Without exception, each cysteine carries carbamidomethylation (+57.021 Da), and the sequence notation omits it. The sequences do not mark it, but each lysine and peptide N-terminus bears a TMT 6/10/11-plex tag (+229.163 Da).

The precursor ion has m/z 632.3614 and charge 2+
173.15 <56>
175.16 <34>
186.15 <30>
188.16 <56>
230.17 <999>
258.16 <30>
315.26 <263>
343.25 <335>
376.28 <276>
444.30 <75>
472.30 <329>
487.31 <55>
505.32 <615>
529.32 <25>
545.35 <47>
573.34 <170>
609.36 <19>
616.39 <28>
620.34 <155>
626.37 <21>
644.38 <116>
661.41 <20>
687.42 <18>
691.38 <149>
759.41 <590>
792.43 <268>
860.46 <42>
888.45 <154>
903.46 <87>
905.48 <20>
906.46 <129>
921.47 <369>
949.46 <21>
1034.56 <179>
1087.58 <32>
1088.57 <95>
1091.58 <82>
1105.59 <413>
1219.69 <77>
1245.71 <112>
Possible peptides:
* IETADEK: near certain
Molecular formula: C49[13C]8H96N10[15N]2O19
Calculated mass: 1262.7124 Da
Error: -3.3 ppm
Explained intensity: 78%
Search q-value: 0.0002
Order not fixed by the main ion series: none
Peak identities: 230.17 = whole tag, 505.32 = y2, 759.41 = b5, 921.47 = y6, 343.25 = b1, 472.30 = b2, 376.28 = y1, 792.43 = y5, 315.26 = a1, 573.34 = b3, 620.34 = y3, 888.45 = b6, 691.38 = y4, 644.38 = b4, 903.46 = y6-H2O, 444.30 = a2, 487.31 = y2-H2O, 545.35 = a3, 860.46 = a6, 616.39 = a4, 626.37 = b4-H2O

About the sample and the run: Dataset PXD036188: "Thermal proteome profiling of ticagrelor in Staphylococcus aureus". The sample derives from Staphylococcus aureus. Two-dimensional thermal proteome profiling (temperature and ticagrelor concentration) was used to find proteins whose stability or abundance changes when Staphylococcus aureus lysate or live cells are exposed to the antiplatelet drug ticagrelor. This was part of a study of drug combinations in Gram-positive bacteria, where ticagrelor synergised with cationic antibiotics. The sample: tmt mix: ticagrelor doses and temperatures (2D thermal proteome profiling). Digested with trypsin. Which instrument? Q Exactive.